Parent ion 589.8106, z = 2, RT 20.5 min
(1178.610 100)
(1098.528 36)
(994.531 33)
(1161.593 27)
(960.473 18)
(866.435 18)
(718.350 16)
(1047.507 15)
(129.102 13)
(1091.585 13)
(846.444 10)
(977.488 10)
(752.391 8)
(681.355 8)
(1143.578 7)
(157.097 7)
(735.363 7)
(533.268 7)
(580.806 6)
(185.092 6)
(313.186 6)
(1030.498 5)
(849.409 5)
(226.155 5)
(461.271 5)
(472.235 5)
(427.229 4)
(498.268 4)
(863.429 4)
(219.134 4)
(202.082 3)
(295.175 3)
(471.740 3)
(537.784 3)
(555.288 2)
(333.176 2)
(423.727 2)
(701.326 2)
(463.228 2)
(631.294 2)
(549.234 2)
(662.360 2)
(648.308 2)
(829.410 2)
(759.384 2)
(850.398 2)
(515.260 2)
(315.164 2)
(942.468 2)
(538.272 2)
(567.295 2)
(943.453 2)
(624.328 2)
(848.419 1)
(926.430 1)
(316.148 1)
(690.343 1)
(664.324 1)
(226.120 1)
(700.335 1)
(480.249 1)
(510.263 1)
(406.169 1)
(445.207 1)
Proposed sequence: SPKNAGYKNSL, 0.99
PTMs: none | Monoisotopic mass: 1177.6091 Da | Error: -2.1 ppm | Cleavages seen: 9 of 10 | Source protein: Nuclear receptor-interacting protein 1 (NRIP1, P48552) | Organism: Homo sapiens
Peak assignments: 1178.61 is precursor, 994.53 is y_9, 866.44 is y_8, 718.35 is b_7, 1091.59 is y_10, 846.44 is b_8, 752.39 is y_7, 681.36 is y_6, 157.10 is a_2, 735.36 is y_7-17, 580.81 is precursor-18^2+, 185.09 is b_2, 313.19 is b_3, 1030.50 is b_10-17, 849.41 is y_8-17, 226.16 is internal PK, 461.27 is y_4, 472.24 is b_9-17^2+, 427.23 is b_4, 498.27 is b_5, 219.13 is y_2, 202.08 is internal NS, 295.18 is b_3-18, 471.74 is b_9-18^2+, 537.78 is y_10-17^2+, 555.29 is b_6, 333.18 is y_3, 423.73 is b_8^2+, 701.33 is b_7-17, 463.23 is internal GYKN, 515.26 is b_10-18^2+, 315.16 is y_3-18, 943.45 is b_9-17, 624.33 is y_5, 848.42 is y_8-18, 316.15 is y_3-17, 664.32 is y_6-17, 700.34 is b_7-18, 406.17 is internal NAGY

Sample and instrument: The biological source of the sample is Homo sapiens. The sample: strain: C1R.B*07:02; material: B-lymphoblastoid cells; genotype: transfected with HLA-B*07:02; treatment: uninfected; extract: HLA class I peptides immunopurified with W6/32 antibody; fraction: pool 7. Keep in mind that nobody digested this sample with a protease before measuring it. MS used: Q Exactive.